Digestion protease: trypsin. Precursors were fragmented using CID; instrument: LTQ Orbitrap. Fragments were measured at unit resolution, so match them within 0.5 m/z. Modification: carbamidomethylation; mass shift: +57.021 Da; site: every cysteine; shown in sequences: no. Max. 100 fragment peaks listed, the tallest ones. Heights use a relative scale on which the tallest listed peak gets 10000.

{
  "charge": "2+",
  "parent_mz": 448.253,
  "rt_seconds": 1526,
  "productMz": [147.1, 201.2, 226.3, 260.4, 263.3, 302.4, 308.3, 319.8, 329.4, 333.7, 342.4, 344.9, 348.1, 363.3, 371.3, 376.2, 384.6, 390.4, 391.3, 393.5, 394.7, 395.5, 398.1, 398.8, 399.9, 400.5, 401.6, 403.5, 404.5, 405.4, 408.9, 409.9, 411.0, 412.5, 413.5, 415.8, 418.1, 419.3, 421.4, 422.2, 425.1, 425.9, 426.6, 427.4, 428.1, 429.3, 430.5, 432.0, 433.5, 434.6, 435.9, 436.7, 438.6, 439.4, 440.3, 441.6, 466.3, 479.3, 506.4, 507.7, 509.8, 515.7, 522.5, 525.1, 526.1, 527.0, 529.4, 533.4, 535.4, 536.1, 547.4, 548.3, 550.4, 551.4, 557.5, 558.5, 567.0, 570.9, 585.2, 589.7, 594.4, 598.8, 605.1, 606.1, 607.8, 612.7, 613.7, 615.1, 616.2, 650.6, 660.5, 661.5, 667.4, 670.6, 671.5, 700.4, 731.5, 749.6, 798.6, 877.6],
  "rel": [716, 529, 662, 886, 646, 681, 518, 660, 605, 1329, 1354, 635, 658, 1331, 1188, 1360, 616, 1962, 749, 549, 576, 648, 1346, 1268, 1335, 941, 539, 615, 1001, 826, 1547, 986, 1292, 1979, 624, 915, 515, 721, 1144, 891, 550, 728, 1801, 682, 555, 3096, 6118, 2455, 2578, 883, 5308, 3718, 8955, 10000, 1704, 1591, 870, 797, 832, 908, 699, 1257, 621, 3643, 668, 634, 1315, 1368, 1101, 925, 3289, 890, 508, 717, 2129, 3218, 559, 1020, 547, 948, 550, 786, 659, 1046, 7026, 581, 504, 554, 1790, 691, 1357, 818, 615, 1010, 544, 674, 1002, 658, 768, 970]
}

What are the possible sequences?
PGAHTATIK
Conf.: almost certain, 99%

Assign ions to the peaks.
147.1 y1+
226.3 b3+
260.4 y2+
363.3 b4+
371.3 y7++
399.9 y8++
439.4 precursor-H2O++
533.4 y5+
535.4 b6+
749.6 b8+